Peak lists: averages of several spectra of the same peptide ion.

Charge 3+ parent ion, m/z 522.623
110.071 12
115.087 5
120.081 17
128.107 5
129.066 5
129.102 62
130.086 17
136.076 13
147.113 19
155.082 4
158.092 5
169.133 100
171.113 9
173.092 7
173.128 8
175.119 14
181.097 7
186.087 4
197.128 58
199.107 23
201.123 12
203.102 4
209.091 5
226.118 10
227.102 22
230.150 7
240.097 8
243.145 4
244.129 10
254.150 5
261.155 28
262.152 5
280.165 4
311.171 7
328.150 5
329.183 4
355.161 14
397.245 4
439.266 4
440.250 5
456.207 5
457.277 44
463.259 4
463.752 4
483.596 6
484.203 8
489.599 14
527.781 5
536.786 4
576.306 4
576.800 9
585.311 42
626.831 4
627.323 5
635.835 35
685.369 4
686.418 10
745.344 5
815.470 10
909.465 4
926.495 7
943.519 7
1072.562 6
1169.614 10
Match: VPVTPEQETKPVNK
Conf.: very strong, 99%
Molecular formula: C69H116N18O23
Calculated mass: 1564.8461 Da
Bonds covered: 10 of 13
What each peak is: y1-H2O 129.102, y1-NH3 130.086, y1 147.113, a2 169.133, int(TP-CO) 171.113, int(VT-CO) 173.128, int(TP-H2O) 181.097, b2 197.128, int(TP) 199.107, int(VT) 201.123, int(PE-H2O) 209.091, int(PE) 227.102, int(TK) 230.150, y2-H2O 243.145, y2-NH3 244.129, y2 261.155, int(PVN) 311.171, int(TPE) 328.150, int(PEQ) 355.161, b4 397.245, y4-H2O 439.266, y4-NH3 440.250, int(TPEQ) 456.207, y4 457.277, y8-H2O++ 463.259, y8-NH3++ 463.752, int(PEQE) 484.203, y13+++ 489.599, y9-H2O++ 527.781, y9++ 536.786, y10-H2O++ 576.306, y10-NH3++ 576.800, y10++ 585.311, y11-H2O++ 626.831, y11-NH3++ 627.323, y11++ 635.835, y12++ 685.369, y6 686.418, y8-NH3 926.495, y8 943.519, y9 1072.562, y10 1169.614

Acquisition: The origin of the sample is Escherichia coli. The fragmentation method was HCD.